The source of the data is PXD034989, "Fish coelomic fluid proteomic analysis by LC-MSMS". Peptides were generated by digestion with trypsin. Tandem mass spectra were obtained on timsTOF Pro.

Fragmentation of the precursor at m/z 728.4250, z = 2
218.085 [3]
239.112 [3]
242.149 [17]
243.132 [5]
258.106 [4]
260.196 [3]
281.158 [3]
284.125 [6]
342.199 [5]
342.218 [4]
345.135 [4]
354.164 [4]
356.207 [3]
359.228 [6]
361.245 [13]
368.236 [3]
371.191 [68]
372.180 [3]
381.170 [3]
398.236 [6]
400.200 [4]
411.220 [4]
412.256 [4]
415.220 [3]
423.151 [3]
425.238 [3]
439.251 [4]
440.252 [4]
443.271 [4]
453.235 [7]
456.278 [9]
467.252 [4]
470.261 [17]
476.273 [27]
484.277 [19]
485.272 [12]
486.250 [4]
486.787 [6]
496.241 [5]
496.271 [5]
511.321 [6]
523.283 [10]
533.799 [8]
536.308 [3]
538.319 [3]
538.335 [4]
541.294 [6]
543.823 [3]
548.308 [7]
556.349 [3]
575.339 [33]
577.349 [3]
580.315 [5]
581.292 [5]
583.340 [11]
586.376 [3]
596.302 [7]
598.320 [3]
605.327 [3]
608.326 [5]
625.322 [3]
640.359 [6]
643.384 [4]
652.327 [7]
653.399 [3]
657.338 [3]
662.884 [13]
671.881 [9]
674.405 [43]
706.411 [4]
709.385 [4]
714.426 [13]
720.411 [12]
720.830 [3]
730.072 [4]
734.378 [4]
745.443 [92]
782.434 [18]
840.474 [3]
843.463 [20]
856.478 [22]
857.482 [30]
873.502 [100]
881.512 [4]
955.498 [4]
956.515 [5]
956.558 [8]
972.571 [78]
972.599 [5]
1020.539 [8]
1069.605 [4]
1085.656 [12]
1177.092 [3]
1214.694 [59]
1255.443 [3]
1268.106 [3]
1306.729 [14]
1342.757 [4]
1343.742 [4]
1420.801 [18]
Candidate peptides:
1. IQELVQAVVDTLK - 0.99
Modifications: none; Monoisotopic mass: 1454.8344 Da; Mass error: +0.7 ppm; Bond coverage: 11 of 12; Measured neutral mass: 1454.835 Da; Order not shown by the fragments: L12-K13
Ions assigned:
ion	m/z
y2	260.196
y3	361.245
y4	476.273
y5	575.339
y6	674.405
y7	745.443
y8	873.502
y9	972.571
y9++	486.787
y10	1085.656
y11	1214.694
y12	1342.757
y12++	671.881
b2	242.149
b3	371.191
b4	484.277
b5	583.340
b7	782.434
b8	881.512
y8-NH3	856.478
y12-H2O++	662.884
b3-NH3	354.164
b4-NH3	467.252
a4	456.278
int(EL)	243.132
int(QE)	258.106
int(ELV)	342.199
int(VQAV)	398.236
int(LVQA)	412.256
int(VVDT)	415.220
int(QELV)	470.261